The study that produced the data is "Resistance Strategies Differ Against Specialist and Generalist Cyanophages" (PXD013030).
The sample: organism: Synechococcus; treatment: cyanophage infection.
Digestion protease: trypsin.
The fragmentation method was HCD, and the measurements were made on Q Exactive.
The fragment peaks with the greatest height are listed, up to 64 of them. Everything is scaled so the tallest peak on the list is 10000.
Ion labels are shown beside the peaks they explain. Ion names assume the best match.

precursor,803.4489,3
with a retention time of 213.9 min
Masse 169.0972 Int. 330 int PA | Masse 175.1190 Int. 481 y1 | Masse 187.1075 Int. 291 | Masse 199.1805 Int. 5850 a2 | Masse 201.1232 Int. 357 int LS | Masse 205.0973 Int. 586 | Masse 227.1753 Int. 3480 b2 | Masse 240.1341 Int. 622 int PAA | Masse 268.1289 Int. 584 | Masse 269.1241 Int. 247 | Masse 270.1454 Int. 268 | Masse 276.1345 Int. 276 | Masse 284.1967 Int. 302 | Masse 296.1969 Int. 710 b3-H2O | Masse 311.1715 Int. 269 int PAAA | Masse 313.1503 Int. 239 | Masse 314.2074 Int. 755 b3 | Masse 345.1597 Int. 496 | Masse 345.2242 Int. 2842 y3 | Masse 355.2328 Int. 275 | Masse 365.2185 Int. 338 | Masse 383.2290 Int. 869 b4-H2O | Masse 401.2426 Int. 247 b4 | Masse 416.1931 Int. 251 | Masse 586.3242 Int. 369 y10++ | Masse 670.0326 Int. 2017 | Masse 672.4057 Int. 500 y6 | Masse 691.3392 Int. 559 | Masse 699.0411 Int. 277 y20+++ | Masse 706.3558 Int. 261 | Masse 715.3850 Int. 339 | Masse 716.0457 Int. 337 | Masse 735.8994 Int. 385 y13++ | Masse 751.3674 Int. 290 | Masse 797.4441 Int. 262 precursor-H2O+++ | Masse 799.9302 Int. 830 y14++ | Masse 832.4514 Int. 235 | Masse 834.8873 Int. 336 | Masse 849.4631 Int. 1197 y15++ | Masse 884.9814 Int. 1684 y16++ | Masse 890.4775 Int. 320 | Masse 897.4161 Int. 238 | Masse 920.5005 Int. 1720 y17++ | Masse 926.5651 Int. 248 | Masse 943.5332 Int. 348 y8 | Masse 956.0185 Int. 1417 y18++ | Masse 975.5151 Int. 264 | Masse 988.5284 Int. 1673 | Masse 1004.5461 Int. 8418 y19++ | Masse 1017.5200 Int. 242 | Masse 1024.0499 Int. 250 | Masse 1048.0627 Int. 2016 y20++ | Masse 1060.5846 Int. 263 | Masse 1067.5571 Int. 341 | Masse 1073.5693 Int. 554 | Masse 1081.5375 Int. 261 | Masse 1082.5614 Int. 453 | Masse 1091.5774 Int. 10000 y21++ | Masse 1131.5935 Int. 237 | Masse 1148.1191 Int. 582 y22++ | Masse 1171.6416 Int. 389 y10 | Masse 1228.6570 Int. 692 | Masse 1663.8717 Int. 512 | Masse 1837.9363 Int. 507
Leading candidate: LLSSPAAAVQAVELDRDLVDGLR [90%]
Mods: none | Elemental formula: C104H178N30O35 | Calculated mass: 2407.3071 Da | Mass error: +7.4 ppm | Share of listed intensity explained: 75% | Cleavages seen: 15 of 22 | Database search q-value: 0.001 | Observed mass: 2407.325 Da | Order not shown by the fragments: A11-E13, L14-D15, R16-D17, L18-D20, G21-L22